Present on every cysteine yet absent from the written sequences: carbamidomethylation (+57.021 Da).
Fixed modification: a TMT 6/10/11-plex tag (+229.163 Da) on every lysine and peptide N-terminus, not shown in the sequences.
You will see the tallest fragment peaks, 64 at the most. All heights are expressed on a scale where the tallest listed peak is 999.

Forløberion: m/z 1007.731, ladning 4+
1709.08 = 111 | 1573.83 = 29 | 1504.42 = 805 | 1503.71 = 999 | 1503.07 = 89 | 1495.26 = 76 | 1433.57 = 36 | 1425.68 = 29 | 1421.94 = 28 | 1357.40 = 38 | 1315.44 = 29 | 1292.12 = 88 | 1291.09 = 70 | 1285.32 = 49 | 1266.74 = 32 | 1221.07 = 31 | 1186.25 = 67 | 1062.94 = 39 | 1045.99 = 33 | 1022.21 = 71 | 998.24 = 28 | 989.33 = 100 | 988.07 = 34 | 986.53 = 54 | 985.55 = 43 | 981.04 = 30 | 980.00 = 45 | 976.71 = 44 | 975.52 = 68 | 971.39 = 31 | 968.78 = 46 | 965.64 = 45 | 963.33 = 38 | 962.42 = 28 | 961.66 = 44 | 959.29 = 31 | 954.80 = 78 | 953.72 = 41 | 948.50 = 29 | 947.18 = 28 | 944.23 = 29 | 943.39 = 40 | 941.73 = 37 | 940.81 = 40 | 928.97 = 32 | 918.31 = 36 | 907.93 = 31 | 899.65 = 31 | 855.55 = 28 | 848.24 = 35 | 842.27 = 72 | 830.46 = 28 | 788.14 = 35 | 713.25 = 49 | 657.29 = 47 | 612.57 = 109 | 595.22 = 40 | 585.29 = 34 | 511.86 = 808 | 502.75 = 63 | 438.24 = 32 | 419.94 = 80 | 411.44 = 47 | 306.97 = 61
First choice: ELLQESQEEEEEEEEEMPSKDPSPEPPSRR
ID confidence: 0.90
Mods: only the fixed ones
Theoretical neutral mass: 4026.8894 Da
Intensity explained: 44%
Bond coverage: 8 of 29
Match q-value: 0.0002
Protein's organism: Homo sapiens
Residues the ladder does not order: E1-L3, S6-E9, E11-D21, P22-S23, P24-E25, P26-R30
Peak identities: 419.94 [y7 2+] | 511.86 [y9 2+] | 585.29 [b3] | 595.22 [y5-NH3] | 612.57 [y5] | 713.25 [b4] | 842.27 [b5] | 1292.12 [y20 2+] | 1315.44 [b9] | 1503.71 [b21 2+] | 1709.08 [b25 2+]

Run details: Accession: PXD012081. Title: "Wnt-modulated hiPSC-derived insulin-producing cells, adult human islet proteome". Taxonomy: Homo sapiens. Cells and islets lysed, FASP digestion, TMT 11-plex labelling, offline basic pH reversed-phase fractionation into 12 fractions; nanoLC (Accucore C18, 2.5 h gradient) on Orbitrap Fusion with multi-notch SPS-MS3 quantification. Sample details: run type: fraction series; material: hiPSC-derived pancreatic endocrine cells and adult pancreatic islets (mixed in TMT pool); extract: basic pH reversed-phase peptide fraction. The sample was digested using trypsin. Recorded with CID fragmentation (instrument: Orbitrap Fusion). Fragment tolerance: 0.5 m/z.